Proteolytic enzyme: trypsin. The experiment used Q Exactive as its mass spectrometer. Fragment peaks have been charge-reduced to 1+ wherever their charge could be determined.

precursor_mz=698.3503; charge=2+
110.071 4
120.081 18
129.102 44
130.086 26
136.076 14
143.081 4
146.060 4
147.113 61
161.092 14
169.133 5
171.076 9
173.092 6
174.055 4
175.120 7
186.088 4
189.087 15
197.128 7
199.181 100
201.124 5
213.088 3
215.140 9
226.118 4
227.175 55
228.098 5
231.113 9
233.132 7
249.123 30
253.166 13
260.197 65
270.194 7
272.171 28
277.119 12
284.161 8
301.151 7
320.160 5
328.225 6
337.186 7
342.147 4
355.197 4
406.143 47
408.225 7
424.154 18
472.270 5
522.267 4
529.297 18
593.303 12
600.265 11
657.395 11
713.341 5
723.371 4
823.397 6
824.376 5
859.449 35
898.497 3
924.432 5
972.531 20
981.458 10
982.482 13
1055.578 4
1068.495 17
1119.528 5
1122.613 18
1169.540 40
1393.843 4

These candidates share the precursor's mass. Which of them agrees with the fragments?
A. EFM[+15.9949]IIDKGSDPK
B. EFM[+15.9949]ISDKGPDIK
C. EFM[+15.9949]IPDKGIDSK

Chosen: B (EFM[+15.9949]ISDKGPDIK).

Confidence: high
Matched peaks: [(120.081, "immonium F"), (129.102, "y1-H2O"), (130.086, "y1-NH3"), (147.113, "y1"), (249.123, "a2"), (260.197, "y2"), (277.119, "b2"), (301.151, "DKG internal"), (406.143, "b3-H2O"), (424.154, "b3"), (472.270, "y4"), (529.297, "y5"), (657.395, "y6"), (859.449, "y8"), (972.531, "y9"), (1055.578, "y10-CH4SO")]